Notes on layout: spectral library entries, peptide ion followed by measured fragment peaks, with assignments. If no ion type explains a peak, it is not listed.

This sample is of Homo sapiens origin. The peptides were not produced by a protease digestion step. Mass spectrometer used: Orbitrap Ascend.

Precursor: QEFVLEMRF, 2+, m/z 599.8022
120.081=1.000 "Imm-F"
166.086=0.300 "y1"
240.098=0.127 "b2-H2O"
258.109=0.089 "b2"
387.165=0.062 "b3-H2O"
388.151=0.094 "b3-NH3"
405.177=0.071 "b3"
453.229=0.154 "y3"
487.220=0.057 "b4-NH3"
582.271=0.254 "y4"
695.354=0.647 "y5"
794.424=0.178 "y6"
941.488=0.488 "y7"
Est. probability: 0.99